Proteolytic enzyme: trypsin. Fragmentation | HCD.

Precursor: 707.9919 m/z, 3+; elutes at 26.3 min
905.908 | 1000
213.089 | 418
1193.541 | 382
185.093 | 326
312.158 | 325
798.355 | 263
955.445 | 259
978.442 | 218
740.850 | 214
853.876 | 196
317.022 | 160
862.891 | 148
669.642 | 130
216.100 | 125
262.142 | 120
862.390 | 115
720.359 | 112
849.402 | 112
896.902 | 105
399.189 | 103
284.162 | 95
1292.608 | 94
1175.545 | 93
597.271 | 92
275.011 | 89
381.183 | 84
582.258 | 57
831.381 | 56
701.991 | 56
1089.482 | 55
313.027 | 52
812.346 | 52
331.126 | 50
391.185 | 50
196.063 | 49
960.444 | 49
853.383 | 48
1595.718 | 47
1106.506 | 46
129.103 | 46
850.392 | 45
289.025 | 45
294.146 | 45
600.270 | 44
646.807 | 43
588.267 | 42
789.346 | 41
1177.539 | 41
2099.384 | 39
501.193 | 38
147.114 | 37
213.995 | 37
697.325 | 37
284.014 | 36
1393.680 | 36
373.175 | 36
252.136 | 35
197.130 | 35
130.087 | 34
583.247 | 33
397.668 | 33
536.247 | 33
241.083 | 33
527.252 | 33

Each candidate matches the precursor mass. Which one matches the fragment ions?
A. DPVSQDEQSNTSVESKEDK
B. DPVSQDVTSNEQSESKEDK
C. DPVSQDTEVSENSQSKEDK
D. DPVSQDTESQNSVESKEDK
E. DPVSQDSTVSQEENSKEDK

The answer is E. Tally of matched b and y ions: 13 for A, 15 for B, 13 for C, 13 for D and 22 for E.

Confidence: 0.99
Explained peaks: 129.103 y1-H2O | 130.087 y1-NH3 | 147.114 y1 | 185.093 a2 | 197.130 internal PV | 213.089 b2 | 216.100 internal SQ | 262.142 y2 | 284.162 a3 | 294.146 b3-H2O | 312.158 b3 | 331.126 internal SQD | 373.175 y3-H2O | 381.183 b4-H2O | 391.185 y3 | 399.189 b4 | 527.252 b5 | 588.267 y10-H2O(2+) | 597.271 y10(2+) | 646.807 y11(2+) | 697.325 y12(2+) | 701.991 prec-H2O(3+) | 720.359 y6 | 740.850 y13(2+) | 798.355 y14(2+) | 812.346 b8-H2O | 849.402 y7 | 853.383 y15-H2O(2+) | 853.876 y15-NH3(2+) | 862.390 y15(2+) | 862.891 y15(2+)+i | 896.902 y16-H2O(2+) | 905.908 y16(2+) | 955.445 y17(2+) | 960.444 y8-H2O | 978.442 y8 | 1089.482 y9-NH3 | 1106.506 y9 | 1193.541 y10 | 1292.608 y11 | 1595.718 y14